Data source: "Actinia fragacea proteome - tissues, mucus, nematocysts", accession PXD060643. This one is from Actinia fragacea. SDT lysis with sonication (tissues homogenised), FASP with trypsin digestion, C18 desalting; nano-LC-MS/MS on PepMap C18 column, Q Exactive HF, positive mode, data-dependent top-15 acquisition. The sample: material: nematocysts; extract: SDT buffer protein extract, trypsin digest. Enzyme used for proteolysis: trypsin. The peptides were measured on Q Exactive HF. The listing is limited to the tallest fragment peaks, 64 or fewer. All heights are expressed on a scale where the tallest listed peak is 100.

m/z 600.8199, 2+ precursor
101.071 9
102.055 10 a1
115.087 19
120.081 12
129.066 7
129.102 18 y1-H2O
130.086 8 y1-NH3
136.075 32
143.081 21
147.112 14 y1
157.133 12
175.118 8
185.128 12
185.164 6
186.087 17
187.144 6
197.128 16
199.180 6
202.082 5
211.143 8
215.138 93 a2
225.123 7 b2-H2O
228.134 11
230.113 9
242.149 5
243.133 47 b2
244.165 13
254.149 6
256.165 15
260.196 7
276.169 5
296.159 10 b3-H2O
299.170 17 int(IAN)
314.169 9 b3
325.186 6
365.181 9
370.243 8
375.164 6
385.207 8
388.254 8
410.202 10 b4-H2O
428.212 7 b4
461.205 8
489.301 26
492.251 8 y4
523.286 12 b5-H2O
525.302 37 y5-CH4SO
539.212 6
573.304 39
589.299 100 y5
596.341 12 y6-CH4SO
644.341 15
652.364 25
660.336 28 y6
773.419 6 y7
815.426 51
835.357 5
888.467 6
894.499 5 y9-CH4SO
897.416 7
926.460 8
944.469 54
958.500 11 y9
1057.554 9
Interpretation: EIANLAPPTM[+15.9949]K 99%
Modified residues: oxidation on M10
Calculated monoisotopic mass: 1199.6220 Da
Cleavages seen: 7 of 10
Neutral mass: 1199.625 Da
Order not shown by the fragments: E1-I2, P8-M10